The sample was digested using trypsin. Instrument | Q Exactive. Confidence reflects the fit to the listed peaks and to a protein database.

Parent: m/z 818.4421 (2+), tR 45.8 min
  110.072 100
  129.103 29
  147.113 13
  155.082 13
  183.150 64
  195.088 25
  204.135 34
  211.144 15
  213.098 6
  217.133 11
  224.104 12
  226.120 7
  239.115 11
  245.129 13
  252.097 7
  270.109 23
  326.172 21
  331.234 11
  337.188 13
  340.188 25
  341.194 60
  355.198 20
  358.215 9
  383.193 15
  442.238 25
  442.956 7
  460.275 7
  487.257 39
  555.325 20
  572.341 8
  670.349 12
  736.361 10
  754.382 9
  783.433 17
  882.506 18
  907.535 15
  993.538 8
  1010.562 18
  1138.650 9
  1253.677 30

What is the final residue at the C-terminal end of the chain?
Lysine, K.

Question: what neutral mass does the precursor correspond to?
1634.870 Da, calculated as (m/z − 1.00728) × 2.

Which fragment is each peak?
147.113 (y1+ +K), 204.135 (y2+ +G), 341.194 (y3+ +H), 442.238 (y4+ +T), 555.325 (y5+ +L), 670.349 (y6+ +D), 783.433 (y7+ +L), 882.506 (y8+ +V), 1010.562 (y9+ +Q), 1138.650 (y10+ +K), 1253.677 (y11+ +D), 270.109 (b3+ +N(deam)GP), 383.193 (b4+ +I), 754.382 (b7+ +DKQ), 129.103 (y1-H2O+), 993.538 (y9-NH3+), 252.097 (b3-H2O+), 736.361 (b7-H2O+), 355.198 (a4+), 155.082 (int. GP), 183.150 (int. PI-CO), 195.088 (int. HG), 211.144 (int. PI), 239.115 (int. TH), 326.172 (int. PID), 110.072 (Imm-H)

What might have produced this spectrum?
1. N(deam)GPIDKQVLDLTHGK (confidence 0.98)

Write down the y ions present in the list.
y1, y2, y3, y4, y5, y6, y7, y8, y9, y10 and y11.

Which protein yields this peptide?
NADP-dependent alcohol dehydrogenase (HMPREF9195_02200, A0AA87TDY3, Treponema medium), residues 166 to 180 (shared; other genes: 1).